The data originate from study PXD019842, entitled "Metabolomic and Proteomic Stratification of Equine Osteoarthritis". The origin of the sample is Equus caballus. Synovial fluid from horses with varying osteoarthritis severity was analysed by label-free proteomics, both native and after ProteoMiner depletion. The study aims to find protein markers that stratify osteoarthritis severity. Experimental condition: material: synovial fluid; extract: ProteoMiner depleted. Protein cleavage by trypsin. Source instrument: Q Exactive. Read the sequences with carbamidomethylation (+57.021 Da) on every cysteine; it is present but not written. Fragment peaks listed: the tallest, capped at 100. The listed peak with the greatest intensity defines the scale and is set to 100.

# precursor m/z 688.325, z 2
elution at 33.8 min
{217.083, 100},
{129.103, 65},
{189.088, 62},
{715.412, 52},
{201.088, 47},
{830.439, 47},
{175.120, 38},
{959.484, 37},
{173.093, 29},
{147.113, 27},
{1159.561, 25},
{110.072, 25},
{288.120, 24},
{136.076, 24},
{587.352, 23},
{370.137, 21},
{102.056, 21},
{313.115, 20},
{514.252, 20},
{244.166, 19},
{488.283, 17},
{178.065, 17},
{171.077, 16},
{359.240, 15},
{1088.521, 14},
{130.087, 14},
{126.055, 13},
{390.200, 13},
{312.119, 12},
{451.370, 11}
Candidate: SEAEEN(deam)GAVEIAR
How sure: 99%
Formula: C55H90N16O25
Calculated mass: 1374.6263 Da
Explained intensity: 64%
Bonds covered: 9 of 12
Order not fixed by the main ion series: S1-E2, G7-A8, I11-A12
Peak identities: 217.083 -> b2, 189.088 -> a2, 715.412 -> y7, 201.088 -> int(EA), 830.439 -> y8, 175.120 -> y1, 959.484 -> y9, 173.093 -> int(EA-CO), 1159.561 -> y11, 288.120 -> b3, 587.352 -> y5, 102.056 -> immonium E, 488.283 -> y4, 359.240 -> y3, 1088.521 -> y10